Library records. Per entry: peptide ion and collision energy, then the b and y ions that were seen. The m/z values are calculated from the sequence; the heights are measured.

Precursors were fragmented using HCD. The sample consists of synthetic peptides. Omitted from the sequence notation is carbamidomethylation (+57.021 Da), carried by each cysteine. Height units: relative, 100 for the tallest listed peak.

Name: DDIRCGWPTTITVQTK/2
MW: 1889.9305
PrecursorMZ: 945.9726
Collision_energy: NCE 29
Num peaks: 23
147.113 12 y1
248.160 25 y2
376.219 19 y3
475.287 12 y4
500.246 5 b4
500.719 2 b8++
551.243 3 b9++
576.335 20 y5
601.767 3 b10++
689.419 4 y6
708.832 10 b12++
717.298 3 b6
774.404 3 y13++
790.467 3 y7
830.946 100 y14++
872.920 4 b15++
888.459 12 y15++
903.378 37 b7
988.567 17 y9
1101.478 3 b9
1202.526 7 b10
1315.610 9 b11
1416.658 4 b12

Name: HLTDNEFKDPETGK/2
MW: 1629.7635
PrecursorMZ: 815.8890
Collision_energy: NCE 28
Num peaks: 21
147.113 5 y1
251.150 58 b2
305.182 21 y3
352.198 6 b3
467.225 9 b4
531.277 100 y5
646.304 11 y6
690.818 5 y12++
710.310 12 b6
714.326 6 b12++
747.360 12 y13++
774.399 9 y7
857.379 7 b7
921.468 6 y8
985.474 9 b8
1100.501 52 b9
1164.553 13 y10
1279.580 9 y11
1326.596 7 b11
1380.628 40 y12
1493.712 5 y13

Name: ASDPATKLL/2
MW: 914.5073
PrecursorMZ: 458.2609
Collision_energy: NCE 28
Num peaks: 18
132.102 16 y1
159.076 18 b2
245.186 4 y2
274.103 14 b3
321.713 100 y6++
371.156 2 b4
373.281 10 y3
379.226 23 y7++
392.714 2 b8++
442.193 2 b5
474.329 15 y4
543.241 6 b6
545.366 18 y5
642.419 92 y6
671.336 4 b7
757.445 18 y7
784.420 13 b8
844.477 5 y8

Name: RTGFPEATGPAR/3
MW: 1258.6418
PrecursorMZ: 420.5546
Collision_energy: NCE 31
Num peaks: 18
172.108 7 y3++
175.119 11 y1
200.619 2 y4++
246.156 3 y2
251.143 2 y5++
280.153 6 b5++
315.178 10 b3
343.209 17 y3
344.674 2 b6++
380.193 2 b7++
399.709 3 y8++
400.230 38 y4
462.246 100 b4
501.278 38 y5
572.315 30 y6
688.341 35 b6
701.358 8 y7
759.378 7 b7

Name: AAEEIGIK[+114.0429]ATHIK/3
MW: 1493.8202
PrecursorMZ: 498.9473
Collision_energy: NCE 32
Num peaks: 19
143.081 63 b2
147.113 30 y1
260.197 24 y2
272.124 14 b3
397.256 23 y3
401.167 11 b4
406.243 27 y6++
462.785 26 y7++
491.296 54 y8++
498.303 39 y4
547.838 52 y9++
569.341 67 y5
612.359 18 y10++
676.880 19 y11++
712.399 16 y12++
811.478 82 y6
924.562 20 y7
981.584 100 y8
1094.668 12 y9

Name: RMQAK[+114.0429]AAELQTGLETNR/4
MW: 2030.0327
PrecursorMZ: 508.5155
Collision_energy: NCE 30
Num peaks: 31
175.119 9 y1
195.608 1 y3++
260.130 1 y4++
288.149 5 b2
289.162 8 y2
316.672 4 y5++
334.171 1 b8+++
365.195 9 b5++
390.210 50 y3
395.706 4 y7++
400.713 7 b6++
416.207 13 b3
436.232 6 b7++
467.242 2 b12+++
487.245 21 b4
500.753 26 b8++
519.252 100 y4
557.295 25 b9++
616.318 2 y11++
621.325 10 b10++
632.336 34 y5
671.848 2 b11++
689.358 50 y6
700.359 9 b12++
729.382 9 b5
790.405 42 y7
800.420 7 b6
871.457 5 b7
918.464 3 y8
1000.499 7 b8
1113.583 3 b9

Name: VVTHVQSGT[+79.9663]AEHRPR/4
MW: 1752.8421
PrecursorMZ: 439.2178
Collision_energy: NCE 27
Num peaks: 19
175.119 4 y1
199.144 19 b2
272.172 7 y2
283.169 32 y4++
347.691 3 y5++
364.164 3 y9+++
383.209 19 y6++
437.251 10 b4
485.560 30 y12+++
502.227 3 y8++
519.242 100 y13+++
536.319 3 b5
545.743 14 y9++
552.265 85 y14+++
565.332 7 y4
609.772 6 y10++
659.307 40 y11++
727.836 8 y12++
778.360 2 y13++

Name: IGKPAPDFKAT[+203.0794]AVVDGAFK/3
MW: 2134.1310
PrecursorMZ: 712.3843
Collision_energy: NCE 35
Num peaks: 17
147.113 40 y1
171.113 13 b2
294.181 74 y2
299.208 31 b3
365.218 11 y3
396.261 16 b4
422.240 100 y4
467.298 40 b5
537.267 45 y5
636.335 55 y6
679.377 23 b7
735.404 45 y7
806.441 45 y8
826.446 16 b8
954.541 6 b9
1025.578 2 b10
1181.605 2 y10

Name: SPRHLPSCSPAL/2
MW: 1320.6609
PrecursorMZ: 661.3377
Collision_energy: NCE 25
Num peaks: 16
132.102 3 y1
300.192 49 y3
341.193 4 b3
387.224 12 y4
478.252 5 b4
511.745 23 b9++
560.272 12 b10++
569.295 4 y10++
591.336 79 b5
595.790 100 b11++
731.339 61 y7
775.421 4 b7
844.423 8 y8
935.452 13 b8
981.482 4 y9
1022.484 50 b9

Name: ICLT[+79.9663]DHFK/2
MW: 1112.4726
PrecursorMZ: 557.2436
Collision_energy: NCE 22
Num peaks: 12
147.113 16 y1
274.122 92 b2
294.181 17 y2
387.206 15 b3
431.240 12 y3
500.702 100 y7++
546.267 13 y4
727.281 23 y5
820.306 13 b6
840.365 98 y6
967.374 14 b7
1000.396 36 y7

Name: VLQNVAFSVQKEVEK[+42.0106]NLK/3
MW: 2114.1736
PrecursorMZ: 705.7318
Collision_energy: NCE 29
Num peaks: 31
147.113 4 y1
213.160 35 b2
260.197 5 y2
341.218 16 b3
374.240 7 y3
455.261 10 b4
515.301 5 y8++
544.345 12 y4
554.330 9 b5
579.330 2 y9++
625.367 2 b6
628.864 6 y10++
672.380 27 y11++
673.388 15 y5
745.914 32 y12++
772.456 13 y6
781.433 100 y13++
830.967 30 y14++
887.989 86 y15++
901.499 13 y7
928.499 16 b16++
952.018 80 y16++
958.536 2 b9
985.041 1 b17++
1008.560 13 y17++
1029.594 13 y8
1157.652 10 y9
1256.721 2 y10
1343.732 9 b12
1490.821 6 y12
1561.858 2 y13

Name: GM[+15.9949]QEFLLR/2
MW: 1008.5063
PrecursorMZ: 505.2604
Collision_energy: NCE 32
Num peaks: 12
175.119 24 y1
205.064 27 b2
274.681 2 y4++
288.203 20 y2
333.123 7 b3
401.287 21 y3
403.232 1 y6++
462.165 3 b4
476.750 3 y7++
548.355 49 y4
677.398 40 y5
805.457 100 y6